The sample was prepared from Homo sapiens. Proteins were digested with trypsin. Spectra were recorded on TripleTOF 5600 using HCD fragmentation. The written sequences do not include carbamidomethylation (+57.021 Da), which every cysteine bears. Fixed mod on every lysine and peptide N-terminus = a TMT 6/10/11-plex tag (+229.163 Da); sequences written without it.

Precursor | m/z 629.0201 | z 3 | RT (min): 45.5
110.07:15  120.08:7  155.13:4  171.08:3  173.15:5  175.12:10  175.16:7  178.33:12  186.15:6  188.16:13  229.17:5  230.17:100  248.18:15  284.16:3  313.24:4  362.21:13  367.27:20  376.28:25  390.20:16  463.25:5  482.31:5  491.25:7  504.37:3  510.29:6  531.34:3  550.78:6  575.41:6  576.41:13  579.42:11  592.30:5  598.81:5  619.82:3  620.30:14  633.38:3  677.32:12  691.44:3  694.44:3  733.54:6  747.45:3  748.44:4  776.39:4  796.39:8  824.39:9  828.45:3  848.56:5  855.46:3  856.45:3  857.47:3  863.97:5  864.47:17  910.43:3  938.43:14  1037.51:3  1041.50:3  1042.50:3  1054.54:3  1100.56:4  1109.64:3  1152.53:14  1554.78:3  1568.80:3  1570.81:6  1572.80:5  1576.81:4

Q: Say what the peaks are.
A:
m/z 230.17: whole tag
m/z 376.28: y1
m/z 367.27: y2^2
m/z 390.20: b1
m/z 1152.53: b8
m/z 620.30: b3
m/z 938.43: b6
m/z 362.21: a1
m/z 677.32: b4
m/z 824.39: b5
m/z 796.39: a5
m/z 120.08: imm F
m/z 491.25: b2
m/z 733.54: y2
m/z 848.56: y3
m/z 592.30: a3
m/z 463.25: a2
m/z 748.44: y9^2
m/z 633.38: y7^2
m/z 1037.51: b7
m/z 910.43: a6
m/z 531.34: y5^2

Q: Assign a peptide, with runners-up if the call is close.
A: CTEGFNVDKK 99%